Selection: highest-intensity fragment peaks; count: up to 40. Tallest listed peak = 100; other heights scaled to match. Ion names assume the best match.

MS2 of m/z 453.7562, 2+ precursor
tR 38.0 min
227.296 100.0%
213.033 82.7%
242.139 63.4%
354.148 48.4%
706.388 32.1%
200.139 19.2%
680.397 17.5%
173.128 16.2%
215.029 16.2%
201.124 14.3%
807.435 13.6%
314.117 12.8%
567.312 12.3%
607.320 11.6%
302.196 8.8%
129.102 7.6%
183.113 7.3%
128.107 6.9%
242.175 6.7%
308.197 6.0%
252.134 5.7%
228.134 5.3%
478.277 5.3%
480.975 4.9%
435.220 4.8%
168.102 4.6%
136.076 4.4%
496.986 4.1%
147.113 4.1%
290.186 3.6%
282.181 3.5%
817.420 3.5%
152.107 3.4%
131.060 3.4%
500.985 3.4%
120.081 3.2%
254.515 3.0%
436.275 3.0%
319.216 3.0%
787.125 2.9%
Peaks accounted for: y3+ (478.277), y4+ (607.320), y5+ (706.388), y6+ (807.435), b2+ (201.124), b2-H2O+ (183.113), b3-H2O+ (282.181), a2+ (173.128)
Top candidate: VTVEW(kyn)LR
Chance of being right: 0.85
PTMs: oxidation to kynurenine on W5; Formula: C41H67N11O12; Mass error: +0.9 ppm; Matched intensity: 18%; Bond coverage: 4 of 6; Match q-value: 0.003

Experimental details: This one is from Homo sapiens. Peptides were produced with trypsin as the protease. Acquired on Orbitrap Exploris 480 with HCD.